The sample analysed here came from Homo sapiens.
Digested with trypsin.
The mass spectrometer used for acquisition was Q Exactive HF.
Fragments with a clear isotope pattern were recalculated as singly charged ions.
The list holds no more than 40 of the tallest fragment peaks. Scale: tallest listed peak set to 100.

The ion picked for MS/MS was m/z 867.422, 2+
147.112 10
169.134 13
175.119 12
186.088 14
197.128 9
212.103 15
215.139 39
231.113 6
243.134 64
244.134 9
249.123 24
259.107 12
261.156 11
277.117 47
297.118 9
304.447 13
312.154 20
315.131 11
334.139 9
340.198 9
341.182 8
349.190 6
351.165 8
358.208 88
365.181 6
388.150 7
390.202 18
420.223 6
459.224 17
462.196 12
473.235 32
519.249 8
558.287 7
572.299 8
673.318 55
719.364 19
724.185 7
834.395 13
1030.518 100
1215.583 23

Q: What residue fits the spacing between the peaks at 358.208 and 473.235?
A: Gap 115.027: aspartate (D), residue mass 115.027.

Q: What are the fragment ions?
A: [(147.112, "y1"), (261.156, "y2"), (358.208, "y3"), (473.235, "y4"), (572.299, "y5"), (719.364, "y6"), (834.395, "y7"), (1030.518, "y9"), (243.134, "b2"), (390.202, "b3"), (519.249, "b4"), (340.198, "y3-H2O"), (341.182, "y3-NH3"), (215.139, "a2"), (169.134, "internal-PV-CO"), (186.088, "internal-GQ"), (197.128, "internal-PV"), (212.103, "internal-PN"), (249.123, "internal-EF-CO"), (259.107, "internal-EF-H2O"), (277.117, "internal-EF"), (297.118, "internal-EGQ-H2O"), (312.154, "internal-PVD"), (315.131, "internal-EGQ"), (334.139, "internal-FEG"), (459.224, "internal-PVDF"), (462.196, "internal-FEGQ"), (673.318, "internal-PVDFVD")]

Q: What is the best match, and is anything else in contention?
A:
1. IEFEGQPVDFVDPNK 99%

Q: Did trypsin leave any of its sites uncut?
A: Missed sites: 0.